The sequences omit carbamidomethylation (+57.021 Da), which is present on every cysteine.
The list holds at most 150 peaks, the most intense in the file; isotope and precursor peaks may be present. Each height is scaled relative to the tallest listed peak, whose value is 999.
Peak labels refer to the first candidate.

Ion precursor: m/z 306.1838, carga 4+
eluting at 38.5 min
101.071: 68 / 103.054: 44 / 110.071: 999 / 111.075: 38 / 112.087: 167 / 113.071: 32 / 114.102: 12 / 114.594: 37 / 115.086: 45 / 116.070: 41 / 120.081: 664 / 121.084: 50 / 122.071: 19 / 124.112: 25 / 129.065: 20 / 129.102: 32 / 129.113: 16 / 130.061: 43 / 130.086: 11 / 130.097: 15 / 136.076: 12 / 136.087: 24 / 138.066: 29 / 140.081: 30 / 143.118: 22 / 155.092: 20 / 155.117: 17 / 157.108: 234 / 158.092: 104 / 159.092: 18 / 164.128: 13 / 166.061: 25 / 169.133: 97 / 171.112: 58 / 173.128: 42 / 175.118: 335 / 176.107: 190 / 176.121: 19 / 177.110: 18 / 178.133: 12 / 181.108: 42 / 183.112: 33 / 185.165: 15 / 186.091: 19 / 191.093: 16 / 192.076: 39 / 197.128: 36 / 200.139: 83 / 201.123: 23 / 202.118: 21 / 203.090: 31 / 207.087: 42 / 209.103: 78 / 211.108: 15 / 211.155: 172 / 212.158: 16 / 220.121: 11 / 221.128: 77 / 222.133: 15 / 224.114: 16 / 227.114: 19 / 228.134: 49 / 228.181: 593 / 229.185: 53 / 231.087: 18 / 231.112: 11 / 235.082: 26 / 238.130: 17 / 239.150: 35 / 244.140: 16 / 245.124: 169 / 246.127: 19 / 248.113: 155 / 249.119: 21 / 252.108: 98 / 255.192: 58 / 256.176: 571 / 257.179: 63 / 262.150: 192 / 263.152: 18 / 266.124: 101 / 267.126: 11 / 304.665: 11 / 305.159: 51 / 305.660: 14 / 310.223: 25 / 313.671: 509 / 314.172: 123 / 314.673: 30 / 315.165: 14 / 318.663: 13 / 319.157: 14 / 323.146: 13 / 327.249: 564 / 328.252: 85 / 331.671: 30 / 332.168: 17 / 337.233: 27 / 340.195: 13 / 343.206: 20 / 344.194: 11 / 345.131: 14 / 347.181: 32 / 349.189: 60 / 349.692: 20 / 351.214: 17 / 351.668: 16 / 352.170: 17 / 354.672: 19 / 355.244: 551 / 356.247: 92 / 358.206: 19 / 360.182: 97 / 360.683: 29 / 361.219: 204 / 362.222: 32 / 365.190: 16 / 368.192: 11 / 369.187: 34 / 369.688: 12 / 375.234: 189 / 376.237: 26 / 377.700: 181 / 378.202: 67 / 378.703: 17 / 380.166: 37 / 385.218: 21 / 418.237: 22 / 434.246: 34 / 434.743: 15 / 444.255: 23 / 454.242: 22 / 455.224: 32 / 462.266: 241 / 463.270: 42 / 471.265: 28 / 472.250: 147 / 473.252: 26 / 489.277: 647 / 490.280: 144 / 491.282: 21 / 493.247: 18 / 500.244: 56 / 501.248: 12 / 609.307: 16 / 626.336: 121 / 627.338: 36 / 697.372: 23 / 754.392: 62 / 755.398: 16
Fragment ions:
175.12	y1
262.15	y2
375.23	y3
489.28	y4
626.34	y5
313.67	y5++
697.37	y6
349.19	y6++
754.39	y7
377.70	y7++
434.25	y8++
256.18	b2
355.24	b3
157.11	y1-H2O
158.09	y1-NH3
244.14	y2-H2O
245.12	y2-NH3
358.21	y3-NH3
471.27	y4-H2O
472.25	y4-NH3
609.31	y5-NH3
369.19	y7-NH3++
239.15	b2-NH3
120.08	b2-NH3++
337.23	b3-H2O
129.11	a1
228.18	a2
327.25	a3
101.07	int(GA-CO)
129.07	int(GA)
143.12	int(LG-CO)
171.11	int(LG)
173.13	int(LS-CO)
181.11	int(AH-CO)
183.11	int(LS-H2O)
200.14	int(NL-CO)
201.12	int(LS)
209.10	int(AH)
224.11	int(HN-CO)
228.13	int(NL)
252.11	int(HN)
266.12	int(GAH)
315.17	int(NLS)
323.15	int(AHN)
365.19	int(HNL)
380.17	int(GAHN)
110.07	H immonium
112.09	R-NH3 immonium
111.08	H immonium 13C
176.12	y1 13C
229.19	a2 13C
246.13	y2-NH3 13C
257.18	b2 13C
263.15	y2 13C
267.13	int(GAH) 13C
314.17	y5++ 13C
314.67	y5++ 13C2
328.25	a3 13C
349.69	y6++ 13C
356.25	b3 13C
369.69	y7-NH3++ 13C
376.24	y3 13C
378.20	y7++ 13C
378.70	y7++ 13C2
473.25	y4-NH3 13C
490.28	y4 13C
491.28	y4 13C2
627.34	y5 13C
755.40	y7 13C
Plausible peptides:
1. RVVLGAHNLSR, 99%
Molecular formula: C52H92N20O14
Error: -3.3 ppm
Bond coverage: 9 of 10
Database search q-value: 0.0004
Protein match: Neutrophil elastase (ELANE, P08246)
Location: 81-91
Observed mass: 1220.706 Da
Residues whose order the peaks leave open: R1-V2

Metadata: Species in the dataset: Mycobacterium tuberculosis and Homo sapiens. Conditions of this sample: extract: FASP tryptic digest. Proteolysis: trypsin. Fragment spectra were generated by HCD and measured on Q Exactive.